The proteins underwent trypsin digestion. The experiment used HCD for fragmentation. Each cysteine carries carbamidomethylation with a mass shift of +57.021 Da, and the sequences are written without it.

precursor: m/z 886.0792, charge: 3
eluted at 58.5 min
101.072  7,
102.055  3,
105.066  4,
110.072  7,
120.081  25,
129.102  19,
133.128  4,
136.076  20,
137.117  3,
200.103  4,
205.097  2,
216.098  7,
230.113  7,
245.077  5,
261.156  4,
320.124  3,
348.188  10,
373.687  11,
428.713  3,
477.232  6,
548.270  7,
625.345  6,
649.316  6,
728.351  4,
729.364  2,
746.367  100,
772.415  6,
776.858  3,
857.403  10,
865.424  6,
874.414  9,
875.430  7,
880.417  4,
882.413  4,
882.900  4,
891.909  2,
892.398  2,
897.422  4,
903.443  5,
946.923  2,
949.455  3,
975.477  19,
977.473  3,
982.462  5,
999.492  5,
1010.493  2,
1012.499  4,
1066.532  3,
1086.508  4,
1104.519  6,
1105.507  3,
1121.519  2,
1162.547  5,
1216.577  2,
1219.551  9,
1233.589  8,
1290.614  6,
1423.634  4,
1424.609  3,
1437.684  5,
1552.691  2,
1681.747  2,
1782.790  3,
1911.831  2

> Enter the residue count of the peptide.
Residue count: 24.

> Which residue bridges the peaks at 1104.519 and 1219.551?
For a gap of 115.032, the match is aspartate (D), with residue mass 115.027.

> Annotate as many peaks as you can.
261.156 y3, 348.188 y4, 477.232 y5, 548.270 y6, 649.316 y7, 746.367 y8, 373.687 y8^2, 874.414 y9, 975.477 y10, 1104.519 y11, 1219.551 y12, 1423.634 y14, 999.492 b8, 1162.547 b9, 1233.589 b10, 1290.614 b11, 1437.684 b12, 1552.691 b13, 776.858 b13^2, 1681.747 b14, 1782.790 b15, 891.909 b15^2, 129.102 y1-H2O, 230.113 y5-H2O^2, 728.351 y8-H2O, 857.403 y9-NH3, 428.713 y9-H2O^2, 1086.508 y11-H2O, 982.462 b8-NH3, 1216.577 b10-NH3, 882.900 b15-H2O^2, 946.923 b16-H2O^2, 880.417 prec-NH3^3, 205.097 int GF, 245.077 int DE, 320.124 int GFD, 101.072 imm. Q, 102.055 imm. E, 120.081 imm. F, 136.076 imm. Y

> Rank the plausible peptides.
LKFYFNGEYAGFDETQPTAESGGK
Posterior probability: 99%

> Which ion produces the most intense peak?
At m/z 746.367 the ion is y8, which denotes the last 8 residues (PTAESGGK), charge 1+.